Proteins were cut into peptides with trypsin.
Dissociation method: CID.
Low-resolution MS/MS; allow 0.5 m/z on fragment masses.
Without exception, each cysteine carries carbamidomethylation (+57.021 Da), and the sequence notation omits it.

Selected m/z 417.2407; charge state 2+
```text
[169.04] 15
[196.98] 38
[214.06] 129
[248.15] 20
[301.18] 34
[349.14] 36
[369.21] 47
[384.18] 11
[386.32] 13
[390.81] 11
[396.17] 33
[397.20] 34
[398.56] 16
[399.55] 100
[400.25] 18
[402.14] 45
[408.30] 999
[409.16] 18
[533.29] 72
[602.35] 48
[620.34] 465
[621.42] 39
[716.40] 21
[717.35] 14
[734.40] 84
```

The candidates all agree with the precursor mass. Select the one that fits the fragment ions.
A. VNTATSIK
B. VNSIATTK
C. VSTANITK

Option B. Counting the matched b and y ions gives 4 for A, 7 for B and 2 for C.

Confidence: 0.99
Assigned peaks: 248.15 y2 | 349.14 y3 | 533.29 y5 | 620.34 y6 | 734.40 y7 | 214.06 b2 | 301.18 b3 | 402.14 y4-H2O | 602.35 y6-H2O | 716.40 y7-H2O | 196.98 b2-NH3 | 396.17 b4-H2O | 397.20 b4-NH3 | 408.30 precursor-H2O++ | 621.42 y6 M+1